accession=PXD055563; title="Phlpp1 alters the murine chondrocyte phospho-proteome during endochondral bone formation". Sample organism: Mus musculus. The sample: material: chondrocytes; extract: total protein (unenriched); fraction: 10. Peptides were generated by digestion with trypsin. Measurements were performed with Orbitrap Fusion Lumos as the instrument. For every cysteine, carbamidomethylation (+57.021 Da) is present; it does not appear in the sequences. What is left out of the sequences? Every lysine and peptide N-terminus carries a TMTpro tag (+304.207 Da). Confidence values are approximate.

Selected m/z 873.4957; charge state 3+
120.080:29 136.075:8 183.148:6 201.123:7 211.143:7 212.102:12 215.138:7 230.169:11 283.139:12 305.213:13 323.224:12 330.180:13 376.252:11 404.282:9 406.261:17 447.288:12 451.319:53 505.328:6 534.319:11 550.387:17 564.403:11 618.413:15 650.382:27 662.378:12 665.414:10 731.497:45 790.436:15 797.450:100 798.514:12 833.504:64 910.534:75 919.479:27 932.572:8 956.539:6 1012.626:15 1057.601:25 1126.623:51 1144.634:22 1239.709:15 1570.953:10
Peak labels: y1 = 451.319; y2 = 550.387; y3 = 665.414; y5 = 833.504; y6 = 932.572; b1 = 406.261; b3 = 650.382; b4 = 797.450; b5 = 910.534; b6 = 1057.601; b7 = 1144.634; b7-H2O = 1126.623; b8-H2O = 1239.709; internal-SL = 201.123; Imm-F = 120.080; cleaved tag = 305.213
What it could be: {"TPFFIFSLAESAAVPADVK": 0.99}
Formula: C112[13C]14H194N22[15N]4O33
Calculated monoisotopic mass: 2617.4653 Da
Mass error: -0.0 ppm
Bond coverage: 11 of 18
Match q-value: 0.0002
Source protein: Protein O-mannosyl-transferase TMEM260 (Tmem260, Q8BMD6)
Location: 592-610
Taxon: Mus musculus
Measured neutral mass: 2617.465 Da
Stretches of unproven order: P2-F3, L8-A13, P15-A16